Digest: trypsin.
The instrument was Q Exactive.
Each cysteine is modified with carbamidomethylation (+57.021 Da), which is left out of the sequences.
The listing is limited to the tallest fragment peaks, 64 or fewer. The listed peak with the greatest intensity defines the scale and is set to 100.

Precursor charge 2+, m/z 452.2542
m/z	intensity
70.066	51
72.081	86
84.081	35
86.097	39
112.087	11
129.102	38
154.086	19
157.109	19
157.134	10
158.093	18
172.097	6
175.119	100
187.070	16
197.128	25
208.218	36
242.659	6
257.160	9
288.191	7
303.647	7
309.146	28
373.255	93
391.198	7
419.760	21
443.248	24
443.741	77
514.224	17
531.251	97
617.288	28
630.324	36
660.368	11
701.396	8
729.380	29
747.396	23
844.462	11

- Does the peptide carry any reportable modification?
  No.

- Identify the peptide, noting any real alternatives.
  RSATDVVR, 0.99

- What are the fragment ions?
  175.119 is y1, 373.255 is y3, 660.368 is y6, 747.396 is y7, 531.251 is b5, 630.324 is b6, 729.380 is b7, 157.109 is y1-H2O, 158.093 is y1-NH3, 257.160 is y2-NH3, 514.224 is b5-NH3, 701.396 is a7, 443.248 is prec-H2O^2+, 443.741 is prec-NH3^2+, 72.081 is Imm-V, 112.087 is Imm-R-NH3

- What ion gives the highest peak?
  m/z 175.119: y1, the last residue (R), charge 1+.